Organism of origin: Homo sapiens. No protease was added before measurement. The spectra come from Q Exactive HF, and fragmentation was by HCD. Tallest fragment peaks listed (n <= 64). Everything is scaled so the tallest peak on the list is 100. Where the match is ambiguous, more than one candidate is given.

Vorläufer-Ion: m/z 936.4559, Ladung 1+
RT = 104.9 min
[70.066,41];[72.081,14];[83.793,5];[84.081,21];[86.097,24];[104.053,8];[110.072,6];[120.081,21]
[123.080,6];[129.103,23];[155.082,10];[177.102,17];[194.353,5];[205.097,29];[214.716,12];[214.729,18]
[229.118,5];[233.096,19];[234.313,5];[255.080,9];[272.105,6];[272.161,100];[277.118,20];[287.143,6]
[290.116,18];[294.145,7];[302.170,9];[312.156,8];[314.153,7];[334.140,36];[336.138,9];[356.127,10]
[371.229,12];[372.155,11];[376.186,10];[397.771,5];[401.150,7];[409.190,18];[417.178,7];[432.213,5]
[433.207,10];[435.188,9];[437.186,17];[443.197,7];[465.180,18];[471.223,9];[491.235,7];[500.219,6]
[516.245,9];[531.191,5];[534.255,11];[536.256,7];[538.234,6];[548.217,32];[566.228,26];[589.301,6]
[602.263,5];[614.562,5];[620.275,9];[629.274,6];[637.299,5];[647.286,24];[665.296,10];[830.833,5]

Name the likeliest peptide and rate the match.
TMGFEVPGV (prob. 0.99)

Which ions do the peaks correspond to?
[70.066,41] [immonium P];[72.081,14] [immonium V];[83.793,5] [?];[84.081,21] [?];[86.097,24] [?];[104.053,8] [immonium M];[110.072,6] [?];[120.081,21] [immonium F]
[123.080,6] [?];[129.103,23] [?];[155.082,10] [internal PG];[177.102,17] [internal GF-CO];[194.353,5] [?];[205.097,29] [internal GF];[214.716,12] [?];[214.729,18] [?]
[229.118,5] [internal EV];[233.096,19] [b2];[234.313,5] [?];[255.080,9] [?];[272.105,6] [?];[272.161,100] [y3];[277.118,20] [internal FE];[287.143,6] [?]
[290.116,18] [b3];[294.145,7] [?];[302.170,9] [?];[312.156,8] [?];[314.153,7] [?];[334.140,36] [internal GFE];[336.138,9] [internal MGF];[356.127,10] [?]
[371.229,12] [y4];[372.155,11] [?];[376.186,10] [internal FEV];[397.771,5] [?];[401.150,7] [?];[409.190,18] [a4];[417.178,7] [?];[432.213,5] [?]
[433.207,10] [internal GFEV];[435.188,9] [?];[437.186,17] [b4];[443.197,7] [?];[465.180,18] [internal MGFE];[471.223,9] [?];[491.235,7] [?];[500.219,6] [?]
[516.245,9] [?];[531.191,5] [?];[534.255,11] [?];[536.256,7] [?];[538.234,6] [a5];[548.217,32] [b5-H2O];[566.228,26] [b5];[589.301,6] [?]
[602.263,5] [?];[614.562,5] [?];[620.275,9] [?];[629.274,6] [?];[637.299,5] [a6];[647.286,24] [b6-H2O];[665.296,10] [b6];[830.833,5] [?]

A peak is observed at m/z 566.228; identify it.
You are looking at b5 at m/z 566.228, which corresponds to the first 5 residues (TMGFE), charge 1+.

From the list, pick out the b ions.
b2, b3, b4, b5 and b6.

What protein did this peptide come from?
HBS1-like protein (HBS1L, Q9Y450), residues 173 to 181.